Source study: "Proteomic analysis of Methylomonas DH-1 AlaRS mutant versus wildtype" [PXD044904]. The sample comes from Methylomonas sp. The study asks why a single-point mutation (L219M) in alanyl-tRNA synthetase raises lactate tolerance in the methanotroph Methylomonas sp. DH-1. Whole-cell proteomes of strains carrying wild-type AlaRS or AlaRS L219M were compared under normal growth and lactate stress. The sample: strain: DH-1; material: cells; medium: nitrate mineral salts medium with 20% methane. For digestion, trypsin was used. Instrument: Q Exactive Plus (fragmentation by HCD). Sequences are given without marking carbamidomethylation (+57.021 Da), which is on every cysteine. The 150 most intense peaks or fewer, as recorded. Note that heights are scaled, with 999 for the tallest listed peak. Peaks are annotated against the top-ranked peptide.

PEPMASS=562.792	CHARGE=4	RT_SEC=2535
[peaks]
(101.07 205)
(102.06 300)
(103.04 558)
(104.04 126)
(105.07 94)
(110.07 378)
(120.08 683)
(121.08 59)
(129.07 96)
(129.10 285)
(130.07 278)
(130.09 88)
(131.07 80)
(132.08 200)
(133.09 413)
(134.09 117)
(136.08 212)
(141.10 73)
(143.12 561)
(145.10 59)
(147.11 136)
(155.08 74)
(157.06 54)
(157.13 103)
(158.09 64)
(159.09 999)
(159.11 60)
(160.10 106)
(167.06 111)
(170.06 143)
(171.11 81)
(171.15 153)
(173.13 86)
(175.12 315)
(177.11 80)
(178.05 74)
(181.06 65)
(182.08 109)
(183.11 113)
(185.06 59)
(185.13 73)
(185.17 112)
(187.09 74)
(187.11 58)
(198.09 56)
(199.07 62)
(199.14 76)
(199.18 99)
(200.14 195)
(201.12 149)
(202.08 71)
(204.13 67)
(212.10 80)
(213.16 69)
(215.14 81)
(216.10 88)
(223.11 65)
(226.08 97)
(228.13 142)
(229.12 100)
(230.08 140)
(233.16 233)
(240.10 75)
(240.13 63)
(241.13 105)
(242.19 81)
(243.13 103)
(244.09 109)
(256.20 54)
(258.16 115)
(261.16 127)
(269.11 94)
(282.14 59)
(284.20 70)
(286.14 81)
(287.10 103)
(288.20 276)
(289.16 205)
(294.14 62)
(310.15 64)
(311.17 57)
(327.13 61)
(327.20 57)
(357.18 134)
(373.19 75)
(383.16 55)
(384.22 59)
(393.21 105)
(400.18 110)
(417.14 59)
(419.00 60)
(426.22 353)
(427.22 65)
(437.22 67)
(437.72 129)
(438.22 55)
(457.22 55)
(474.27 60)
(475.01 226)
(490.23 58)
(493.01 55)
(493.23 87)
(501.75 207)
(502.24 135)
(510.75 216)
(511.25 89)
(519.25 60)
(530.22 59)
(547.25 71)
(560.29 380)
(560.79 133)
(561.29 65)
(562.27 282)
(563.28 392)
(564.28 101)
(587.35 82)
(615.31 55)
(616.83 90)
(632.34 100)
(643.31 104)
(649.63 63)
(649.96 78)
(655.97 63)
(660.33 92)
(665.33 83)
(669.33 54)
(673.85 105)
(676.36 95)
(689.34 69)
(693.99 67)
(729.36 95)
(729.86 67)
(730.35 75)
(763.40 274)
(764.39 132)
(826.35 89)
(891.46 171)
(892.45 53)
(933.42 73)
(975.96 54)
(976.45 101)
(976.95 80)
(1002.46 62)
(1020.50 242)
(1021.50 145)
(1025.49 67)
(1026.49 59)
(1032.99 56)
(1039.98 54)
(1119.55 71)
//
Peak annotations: 175.12 = y1 +R, 289.16 = y2 +N, 426.22 = y3 +H, 282.14 = y4++ +H, 676.36 = y5 +L, 763.40 = y6 +S, 891.46 = y7 +Q, 1020.50 = y8 +E, 510.75 = y8++, 1119.55 = y9 +V, 560.29 = y9++, 616.83 = y10++ +L, 673.85 = y11++ +N, 261.16 = b2 +LF, 490.23 = b4 +ND, 547.25 = b5 +G, 660.33 = b6 +L, 158.09 = y1-NH3, 373.19 = y6-H2O++, 437.22 = y7-H2O++, 437.72 = y7-NH3++, 501.75 = y8-H2O++, 502.24 = y8-NH3++, 665.33 = y11-NH3++, 729.36 = y12-H2O++, 530.22 = b5-NH3, 643.31 = b6-NH3, 233.16 = a2, 632.34 = a6, 284.20 = int(GLL), 286.14 = int(DGL), 287.10 = int(NDG), 327.20 = int(NLV), 357.18 = int(LEN), 400.18 = int(NDGL), 101.07 = Imm-Q, 102.06 = Imm-E, 110.07 = Imm-H, 120.08 = Imm-F, 121.08 = Imm-F 13C, 427.22 = y3 13C, 438.22 = y7-NH3++ 13C, 511.25 = y8++ 13C, 560.79 = y9++ 13C, 561.29 = y9++ 13C2, 729.86 = y12-H2O++ 13C, 764.39 = y6 13C, 892.45 = y7 13C, 1021.50 = y8 13C
Match: LFNDGLLENLVEQSLHHNR
Match probability: 99%
Mods: none | Calculated mass: 2247.1396 Da | Share of listed intensity explained: 38% | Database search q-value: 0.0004 | Observed mass: 2247.139 Da